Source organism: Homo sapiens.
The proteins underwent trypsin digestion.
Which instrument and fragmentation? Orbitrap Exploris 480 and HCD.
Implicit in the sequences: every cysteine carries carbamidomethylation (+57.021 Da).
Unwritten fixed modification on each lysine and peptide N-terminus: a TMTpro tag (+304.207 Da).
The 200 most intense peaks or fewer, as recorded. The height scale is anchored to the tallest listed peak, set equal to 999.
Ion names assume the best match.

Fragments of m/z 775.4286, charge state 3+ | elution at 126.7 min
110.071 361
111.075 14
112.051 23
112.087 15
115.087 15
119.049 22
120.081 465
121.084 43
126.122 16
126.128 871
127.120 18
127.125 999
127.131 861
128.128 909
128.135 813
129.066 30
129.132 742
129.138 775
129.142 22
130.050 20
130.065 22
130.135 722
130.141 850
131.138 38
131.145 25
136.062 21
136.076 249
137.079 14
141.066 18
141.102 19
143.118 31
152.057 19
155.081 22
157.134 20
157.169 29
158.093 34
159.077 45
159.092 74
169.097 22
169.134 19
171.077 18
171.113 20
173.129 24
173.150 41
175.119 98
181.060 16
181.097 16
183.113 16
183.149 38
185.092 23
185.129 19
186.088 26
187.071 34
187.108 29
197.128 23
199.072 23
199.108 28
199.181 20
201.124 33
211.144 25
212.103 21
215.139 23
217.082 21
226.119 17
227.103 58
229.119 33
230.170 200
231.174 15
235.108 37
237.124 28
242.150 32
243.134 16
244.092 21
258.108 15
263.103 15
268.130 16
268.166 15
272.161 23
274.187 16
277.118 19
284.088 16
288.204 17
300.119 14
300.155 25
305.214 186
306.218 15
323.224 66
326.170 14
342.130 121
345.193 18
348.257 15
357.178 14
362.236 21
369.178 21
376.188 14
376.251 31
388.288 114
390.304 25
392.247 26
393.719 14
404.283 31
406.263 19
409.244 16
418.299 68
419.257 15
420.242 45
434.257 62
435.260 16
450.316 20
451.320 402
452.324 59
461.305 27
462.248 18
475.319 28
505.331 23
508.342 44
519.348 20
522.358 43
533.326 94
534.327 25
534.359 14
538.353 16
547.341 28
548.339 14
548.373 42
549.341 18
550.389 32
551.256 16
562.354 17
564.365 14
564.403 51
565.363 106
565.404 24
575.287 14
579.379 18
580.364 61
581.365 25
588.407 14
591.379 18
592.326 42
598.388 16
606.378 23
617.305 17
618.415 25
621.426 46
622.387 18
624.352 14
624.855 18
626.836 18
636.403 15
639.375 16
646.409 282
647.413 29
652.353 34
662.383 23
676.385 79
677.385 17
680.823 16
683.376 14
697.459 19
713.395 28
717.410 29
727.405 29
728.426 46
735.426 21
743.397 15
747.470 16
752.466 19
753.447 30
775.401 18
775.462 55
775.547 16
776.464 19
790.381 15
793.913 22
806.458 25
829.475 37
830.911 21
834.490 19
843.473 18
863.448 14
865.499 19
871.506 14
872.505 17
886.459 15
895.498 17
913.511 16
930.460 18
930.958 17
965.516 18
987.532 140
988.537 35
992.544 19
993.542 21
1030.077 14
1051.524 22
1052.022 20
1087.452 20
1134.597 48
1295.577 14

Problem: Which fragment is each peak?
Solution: imm(F) at 120.08, imm(F) isotope at 121.08, reporter ion at 126.12, reporter ion at 126.13, reporter ion at 127.12, reporter ion at 127.13, reporter ion at 127.13, reporter ion at 128.13, reporter ion at 128.14, reporter ion at 129.13, reporter ion at 129.14, reporter ion at 129.14, reporter ion at 130.14, reporter ion at 130.14, reporter ion at 131.14, reporter ion at 131.15, imm(Y) at 136.08, imm(Y) isotope at 137.08, whole tag at 305.21, whole tag isotope at 306.22, internal PED at 342.13, a1 at 392.25, b1 at 420.24, y1 at 451.32, y1 isotope at 452.32, a2 at 505.33, b2 at 533.33, b2 isotope at 534.33, y2 at 565.36, a3 at 618.42, b3 at 646.41, b3 isotope at 647.41, y3 at 728.43, y4 at 829.48, b5 at 872.51, b6 at 987.53, b6 isotope at 988.54, y5 at 992.54, y5 isotope at 993.54, b7 at 1134.60

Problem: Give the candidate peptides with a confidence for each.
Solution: DLLPEDFVVYTYNK, 99%

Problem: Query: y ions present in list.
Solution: y1, y2, y3, y4 and y5.

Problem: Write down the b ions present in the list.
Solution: b1, b2, b3, b5, b6 and b7.

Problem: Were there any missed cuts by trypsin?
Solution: Zero missed sites.

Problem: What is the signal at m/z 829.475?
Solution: m/z 829.475 is identified as y4, representing the last 4 residues (TYNK), charge 1+.